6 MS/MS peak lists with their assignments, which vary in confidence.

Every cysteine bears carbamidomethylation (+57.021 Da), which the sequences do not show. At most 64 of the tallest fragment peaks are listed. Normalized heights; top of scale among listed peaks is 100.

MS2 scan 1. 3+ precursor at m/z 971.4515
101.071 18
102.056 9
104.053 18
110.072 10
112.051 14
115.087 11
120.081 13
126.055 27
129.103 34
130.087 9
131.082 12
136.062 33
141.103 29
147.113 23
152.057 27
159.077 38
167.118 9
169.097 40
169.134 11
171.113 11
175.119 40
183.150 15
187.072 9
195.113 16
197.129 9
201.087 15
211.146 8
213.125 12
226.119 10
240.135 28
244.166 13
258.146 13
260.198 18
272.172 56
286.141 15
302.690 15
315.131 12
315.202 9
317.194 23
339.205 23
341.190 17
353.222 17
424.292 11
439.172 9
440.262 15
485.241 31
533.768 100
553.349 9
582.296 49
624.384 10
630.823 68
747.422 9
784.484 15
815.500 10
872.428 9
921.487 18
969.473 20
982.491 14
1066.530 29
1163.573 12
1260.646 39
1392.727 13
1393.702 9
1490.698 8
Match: GLDLNS[Phospho]AGPSTETTGAVPPPPGPQASDAAR via the M+1 peak [toss-up, 55%] or GLDLN[Deamidated]S[Phospho]AGPSTETTGAVPPPPGPQASDAAR [long shot, 15%] or GLDLNSAGPS[Phospho]TETTGAVPPPPGPQASDAAR via the M+1 peak [long shot, 5%]
Labelled peaks for the first candidate:
ion	m/z
Q immonium	101.071
E immonium	102.056
b2	171.113
y1	175.119
internal AGP	226.119
a3	258.146
b3	286.141
y3	317.194
y10 2+	485.241
y11 2+	533.768
y12 2+	582.296
y13 2+	630.823
y9	872.428
y10	969.473
y11	1066.530
y12	1163.573
y13	1260.646

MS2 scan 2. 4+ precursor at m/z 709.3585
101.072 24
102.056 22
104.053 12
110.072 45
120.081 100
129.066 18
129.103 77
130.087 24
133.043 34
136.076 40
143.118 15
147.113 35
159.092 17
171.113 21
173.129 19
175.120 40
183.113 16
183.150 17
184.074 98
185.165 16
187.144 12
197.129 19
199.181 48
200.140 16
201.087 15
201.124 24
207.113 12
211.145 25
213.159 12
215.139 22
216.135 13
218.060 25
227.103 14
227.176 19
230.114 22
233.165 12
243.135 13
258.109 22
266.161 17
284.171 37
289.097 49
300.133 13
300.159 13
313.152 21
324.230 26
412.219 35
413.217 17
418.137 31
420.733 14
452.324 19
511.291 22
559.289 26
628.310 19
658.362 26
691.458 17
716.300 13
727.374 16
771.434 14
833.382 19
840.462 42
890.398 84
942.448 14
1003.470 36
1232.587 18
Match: FPTNVVLSLVCGAELTQLGGSEFEHK via the M+2 peak [very likely, 85%]
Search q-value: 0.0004
Protein match: Meiotically up-regulated 72 protein (NCU09079, V5IPY0)
Labelled peaks:
ion	m/z
Q immonium	101.072
E immonium	102.056
H immonium	110.072
F immonium	120.081
y1-H2O	129.103
y1-NH3	130.087
C(cam) immonium	133.043
y1	147.113
y3 2+	207.113
internal GAE	258.109
y2-H2O	266.161
y2	284.171
internal CGA	289.097
internal PTN	313.152
internal PTNV	412.219
y3	413.217
internal CGAE	418.137
internal PTNVV	511.291
b5	559.289
b6	658.362
b7	771.434
y7	833.382
b8-H2O	840.462
y8	890.398
y9	1003.470
y11	1232.587

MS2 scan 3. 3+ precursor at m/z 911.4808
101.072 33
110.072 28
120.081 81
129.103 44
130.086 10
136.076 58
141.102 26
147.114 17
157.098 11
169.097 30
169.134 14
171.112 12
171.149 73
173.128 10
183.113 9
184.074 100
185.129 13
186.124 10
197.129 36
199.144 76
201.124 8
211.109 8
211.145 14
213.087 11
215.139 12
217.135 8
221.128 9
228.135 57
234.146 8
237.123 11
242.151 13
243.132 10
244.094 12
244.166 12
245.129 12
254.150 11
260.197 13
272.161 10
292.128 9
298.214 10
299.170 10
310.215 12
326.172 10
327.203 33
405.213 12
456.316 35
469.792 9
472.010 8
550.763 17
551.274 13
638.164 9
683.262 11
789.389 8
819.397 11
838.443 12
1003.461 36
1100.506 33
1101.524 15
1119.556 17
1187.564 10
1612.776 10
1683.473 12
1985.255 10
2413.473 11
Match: LNVVETLYQILTGVSPPSGNDDLASK via the M+2 peak [very likely, 85%]
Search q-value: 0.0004
Protein match: HECT-type E3 ubiquitin transferase (NCU09866, V5IM79)
Labelled peaks:
ion	m/z
Q immonium	101.072
y1-H2O	129.103
y1-NH3	130.086
Y immonium	136.076
y1	147.114
y4-NH3 2+	201.124
b2-NH3	211.109
b2	228.135
y2	234.146
internal LTG-H2O	254.150
internal LTG	272.161
b3	327.203
internal LYQ	405.213
y11 2+	550.763
y8	819.397
y10	1003.461
y11	1100.506
y12	1187.564

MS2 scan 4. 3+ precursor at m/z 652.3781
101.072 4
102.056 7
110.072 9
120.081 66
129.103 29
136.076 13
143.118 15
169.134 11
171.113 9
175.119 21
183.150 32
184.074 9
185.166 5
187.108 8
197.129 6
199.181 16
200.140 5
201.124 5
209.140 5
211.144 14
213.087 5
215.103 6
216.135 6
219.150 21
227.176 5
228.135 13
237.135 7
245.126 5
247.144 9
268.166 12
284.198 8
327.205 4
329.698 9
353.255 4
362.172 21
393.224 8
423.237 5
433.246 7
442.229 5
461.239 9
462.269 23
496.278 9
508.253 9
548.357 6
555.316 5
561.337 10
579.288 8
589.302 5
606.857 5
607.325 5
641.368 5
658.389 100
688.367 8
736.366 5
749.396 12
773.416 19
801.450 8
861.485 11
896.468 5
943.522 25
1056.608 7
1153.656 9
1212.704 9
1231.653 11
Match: FVDVINLPIGIDPVSLSR via the M+1 peak [near certain, 99%]
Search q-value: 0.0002
Protein match: Trehalose phosphate synthase (NCU00793, Q7SFT8)
Labelled peaks:
ion	m/z
F immonium	120.081
internal IG-CO	143.118
internal PV-CO	169.134
internal IG	171.113
y1	175.119
internal LP-CO	183.150
internal VS	187.108
internal PV	197.129
internal IN-CO	200.140
internal SL	201.124
internal LP	211.144
internal DP	213.087
internal VD	215.103
a2	219.150
internal IN	228.135
y2-NH3	245.126
b2	247.144
internal PIG	268.166
internal IGI	284.198
internal VIN	327.205
y6 2+	329.698
b3	362.172
a4	433.246
internal DVIN	442.229
b4	461.239
y4	462.269
internal PIGID	496.278
y5	561.337
y6-NH3	641.368
y6	658.389
b6	688.367
y7	773.416
b7	801.450
y9	943.522
y10	1056.608
y11	1153.656

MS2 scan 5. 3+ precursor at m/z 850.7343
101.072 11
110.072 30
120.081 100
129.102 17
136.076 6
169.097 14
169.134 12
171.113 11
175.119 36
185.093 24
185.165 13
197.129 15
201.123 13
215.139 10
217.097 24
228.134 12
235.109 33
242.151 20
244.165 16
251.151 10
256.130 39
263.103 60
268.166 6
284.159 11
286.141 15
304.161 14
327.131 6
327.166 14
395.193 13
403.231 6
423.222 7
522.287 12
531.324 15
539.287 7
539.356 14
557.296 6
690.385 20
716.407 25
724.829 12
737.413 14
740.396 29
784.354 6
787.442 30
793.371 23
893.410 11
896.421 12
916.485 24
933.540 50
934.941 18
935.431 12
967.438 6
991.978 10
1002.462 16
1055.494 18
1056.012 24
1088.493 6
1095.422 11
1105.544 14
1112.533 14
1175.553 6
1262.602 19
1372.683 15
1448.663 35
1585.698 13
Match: FDLGALM[Oxidation]SLHGESGSDEAGQKVER via the M+1 peak [near certain, 99%]
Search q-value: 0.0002
Protein match: Small ribosomal subunit protein eS1 (rps1, Q871N9)
Labelled peaks:
ion	m/z
Q immonium	101.072
H immonium	110.072
F immonium	120.081
internal LG	171.113
y1	175.119
internal SL	201.123
a2	235.109
internal LGA	242.151
internal LH	251.151
b2	263.103
internal DLG	286.141
y2	304.161
y3	403.231
y4	531.324
y6	716.407
y14 2+	724.829
y15-H2O 2+	784.354
y7	787.442
y15 2+	793.371
y17 2+	893.410
y8	916.485
y11	1175.553
y12	1262.602
y14	1448.663
y15	1585.698

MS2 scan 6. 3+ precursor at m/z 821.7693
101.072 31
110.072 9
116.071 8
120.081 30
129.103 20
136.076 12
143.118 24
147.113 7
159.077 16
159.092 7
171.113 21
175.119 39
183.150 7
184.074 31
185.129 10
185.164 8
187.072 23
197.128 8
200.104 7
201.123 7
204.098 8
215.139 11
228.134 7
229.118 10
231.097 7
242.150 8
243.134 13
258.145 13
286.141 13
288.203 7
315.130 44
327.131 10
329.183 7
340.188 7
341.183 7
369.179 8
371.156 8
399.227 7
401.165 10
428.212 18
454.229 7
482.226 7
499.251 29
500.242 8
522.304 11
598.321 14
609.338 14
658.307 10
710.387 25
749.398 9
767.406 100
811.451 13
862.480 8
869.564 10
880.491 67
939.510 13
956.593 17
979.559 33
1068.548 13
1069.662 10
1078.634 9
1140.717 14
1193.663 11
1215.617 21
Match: DAQLAVETGVDGLDVVIGTSSFLR via the M+1 peak [near certain, 99%]
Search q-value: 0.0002
Protein match: homocitrate synthase (lys-5, V5IKX8)
Labelled peaks:
ion	m/z
Q immonium	101.072
F immonium	120.081
internal AV-CO	143.118
a2	159.077
internal AV	171.113
y1	175.119
internal LA	185.129
b2	187.072
internal AQ	200.104
internal VE-CO	201.123
internal VE	229.118
internal ET	231.097
internal QL	242.150
internal TGV	258.145
internal DGL	286.141
y2	288.203
b3	315.130
internal DGLD	401.165
b4	428.212
b5-NH3	482.226
b5	499.251
y4	522.304
b6	598.321
y5	609.338
y6	710.387
y7-H2O	749.398
y7	767.406
y8-H2O	862.480
y8	880.491
y9	979.559
y10	1078.634
y11	1193.663

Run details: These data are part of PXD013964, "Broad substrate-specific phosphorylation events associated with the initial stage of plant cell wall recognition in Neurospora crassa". The sample under study is from Neurospora crassa. Digestion of the proteins employed trypsin. Mass spectrometer used: Q Exactive.